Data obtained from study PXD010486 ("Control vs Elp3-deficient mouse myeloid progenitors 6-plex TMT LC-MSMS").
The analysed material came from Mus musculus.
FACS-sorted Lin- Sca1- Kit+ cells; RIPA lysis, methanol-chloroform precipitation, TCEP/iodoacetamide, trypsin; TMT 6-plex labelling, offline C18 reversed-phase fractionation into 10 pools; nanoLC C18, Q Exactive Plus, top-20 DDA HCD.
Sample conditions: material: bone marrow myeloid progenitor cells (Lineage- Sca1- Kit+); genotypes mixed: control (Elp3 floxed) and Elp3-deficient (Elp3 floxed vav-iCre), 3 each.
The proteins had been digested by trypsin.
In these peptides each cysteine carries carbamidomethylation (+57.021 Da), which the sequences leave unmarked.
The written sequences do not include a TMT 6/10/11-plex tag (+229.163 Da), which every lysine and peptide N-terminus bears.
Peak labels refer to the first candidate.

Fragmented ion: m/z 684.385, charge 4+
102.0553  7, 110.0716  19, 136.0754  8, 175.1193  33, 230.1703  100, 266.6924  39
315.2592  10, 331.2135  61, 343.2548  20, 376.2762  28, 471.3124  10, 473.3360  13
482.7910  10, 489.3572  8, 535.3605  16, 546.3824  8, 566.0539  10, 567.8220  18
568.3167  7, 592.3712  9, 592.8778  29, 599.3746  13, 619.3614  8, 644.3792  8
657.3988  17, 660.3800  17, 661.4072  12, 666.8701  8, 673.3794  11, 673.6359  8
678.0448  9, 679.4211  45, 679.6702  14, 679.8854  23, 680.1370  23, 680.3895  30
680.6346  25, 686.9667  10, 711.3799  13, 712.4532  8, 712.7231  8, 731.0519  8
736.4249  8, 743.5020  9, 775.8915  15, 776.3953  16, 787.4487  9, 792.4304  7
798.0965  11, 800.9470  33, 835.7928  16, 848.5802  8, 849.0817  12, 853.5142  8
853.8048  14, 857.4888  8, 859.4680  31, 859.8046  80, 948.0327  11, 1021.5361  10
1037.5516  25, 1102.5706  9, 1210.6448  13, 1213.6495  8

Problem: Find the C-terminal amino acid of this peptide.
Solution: Arginine, R.

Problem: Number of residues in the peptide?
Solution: The peptide is 18 residues long.

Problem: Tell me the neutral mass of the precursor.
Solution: Taking the proton mass 1.00728 off the m/z and then multiplying by 4 gives 2733.511 Da.

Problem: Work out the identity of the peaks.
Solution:
ion	m/z
y1	175.1193
y2(2+)	266.6924
y3	661.4072
y3(2+)	331.2135
y7	1021.5361
y8(2+)	567.8220
y11(2+)	711.3799
y12(2+)	775.8915
y15(3+)	712.7231
y17(3+)	798.0965
b1	343.2548
b2	471.3124
b3	599.3746
b4	712.4532
b5(2+)	535.3605
b6(2+)	592.8778
b7(2+)	657.3988
b9(2+)	736.4249
b10(2+)	800.9470
b11(2+)	857.4888
b15(2+)	1037.5516
b10-17(2+)	792.4304
a1	315.2592
parent-18(4+)	679.8854
parent-17(4+)	680.1370
immonium E	102.0553
tag ion	230.1703
parent-17(4+) M+1	680.3895
parent-17(4+) M+2	680.6346
y12(2+) M+1	776.3953

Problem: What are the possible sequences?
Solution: LQQLKDETGELSSADEKR
How sure: 99%